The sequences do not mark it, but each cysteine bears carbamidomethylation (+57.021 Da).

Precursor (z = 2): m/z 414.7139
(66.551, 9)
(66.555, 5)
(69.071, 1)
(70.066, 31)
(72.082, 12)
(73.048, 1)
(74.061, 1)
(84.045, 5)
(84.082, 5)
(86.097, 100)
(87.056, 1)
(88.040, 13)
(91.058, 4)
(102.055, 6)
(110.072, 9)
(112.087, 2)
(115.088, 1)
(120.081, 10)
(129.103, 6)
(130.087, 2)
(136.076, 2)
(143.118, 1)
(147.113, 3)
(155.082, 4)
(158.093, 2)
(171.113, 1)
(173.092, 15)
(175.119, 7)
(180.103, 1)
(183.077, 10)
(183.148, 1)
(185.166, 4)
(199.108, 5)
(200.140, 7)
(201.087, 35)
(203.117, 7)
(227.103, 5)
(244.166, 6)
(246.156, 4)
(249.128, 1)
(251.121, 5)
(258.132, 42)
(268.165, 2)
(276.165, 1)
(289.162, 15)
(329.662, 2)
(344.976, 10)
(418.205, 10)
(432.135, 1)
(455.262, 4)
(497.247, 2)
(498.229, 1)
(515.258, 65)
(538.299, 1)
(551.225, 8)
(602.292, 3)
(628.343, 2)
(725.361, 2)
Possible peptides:
1) EALPEGGR (very strong, 99%)
Mods: none | Error: -0.6 ppm | Bonds covered: 5 of 7 | Observed mass: 827.413 Da
Fragment assignments: {"y1+": 175.119, "y3+": 289.162, "y4+": 418.205, "y5+": 515.258, "y5++": 258.132, "y6+": 628.343, "b2+": 201.087, "y1-NH3+": 158.093, "y5-H2O+": 497.247, "y5-NH3+": 498.229, "y5-H2O++": 249.128, "b2-H2O+": 183.077, "a1+": 102.055, "a2+": 173.092, "internal PE-CO": 199.108, "internal PE": 227.103, "P immonium": 70.066, "E-H2O immonium": 84.045, "L/I immonium": 86.097, "R-NH3 immonium": 112.087}

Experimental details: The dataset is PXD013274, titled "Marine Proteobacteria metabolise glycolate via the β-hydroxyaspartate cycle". The sample was obtained from Paracoccus denitrificans PD1222. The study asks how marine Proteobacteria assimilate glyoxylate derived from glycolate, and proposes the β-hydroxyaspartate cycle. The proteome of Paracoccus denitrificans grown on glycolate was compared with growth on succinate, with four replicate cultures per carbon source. Recorded for this sample: strain: PD1222; material: cells; time: mid-exponential phase; extract: SDS lysate, tryptic peptides (SP3). Peptides were generated by digestion with trypsin. Run on Q Exactive.